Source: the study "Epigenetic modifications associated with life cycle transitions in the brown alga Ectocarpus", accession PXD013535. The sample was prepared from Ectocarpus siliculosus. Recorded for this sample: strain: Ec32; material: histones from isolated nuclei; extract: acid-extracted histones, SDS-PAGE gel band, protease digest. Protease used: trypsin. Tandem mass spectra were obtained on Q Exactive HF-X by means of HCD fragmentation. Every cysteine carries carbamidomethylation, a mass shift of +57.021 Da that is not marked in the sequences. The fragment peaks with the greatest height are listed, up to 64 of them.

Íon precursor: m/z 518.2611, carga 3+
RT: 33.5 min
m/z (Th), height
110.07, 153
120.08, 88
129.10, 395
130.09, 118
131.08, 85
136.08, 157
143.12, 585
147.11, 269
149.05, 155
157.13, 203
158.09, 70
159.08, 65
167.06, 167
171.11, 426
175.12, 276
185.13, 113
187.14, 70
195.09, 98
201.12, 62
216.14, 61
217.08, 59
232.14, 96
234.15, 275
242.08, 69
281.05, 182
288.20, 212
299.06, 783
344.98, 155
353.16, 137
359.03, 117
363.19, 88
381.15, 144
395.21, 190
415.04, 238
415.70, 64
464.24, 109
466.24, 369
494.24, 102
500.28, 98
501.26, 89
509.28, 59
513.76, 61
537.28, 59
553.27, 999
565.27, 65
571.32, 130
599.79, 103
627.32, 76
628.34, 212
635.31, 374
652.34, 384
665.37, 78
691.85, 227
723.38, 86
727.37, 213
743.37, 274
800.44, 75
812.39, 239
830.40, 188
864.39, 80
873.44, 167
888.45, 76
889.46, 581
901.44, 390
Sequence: RLETAGDSAVSAYGR
Certainty: 99%
Lower-ranked matches: nothing close
Intensity explained: 34%
Bond coverage: 10 of 14
Protein: COX4 neighbour (Esi_0004_0061, D8LMA2)
Measured neutral mass: 1551.761 Da
Ions assigned: y5+ (553.27); b9+ (901.44); y6+ (652.34); y4+ (466.24); y1+ (175.12); b7+ (743.37); b8-H2O+ (812.39); y3+ (395.21); b8+ (830.40); a9+ (873.44); imm. Y (136.08); b5+ (571.32); b4+ (500.28); y2+ (232.14); y7+ (723.38); y1-NH3+ (158.09); b8++ (415.70)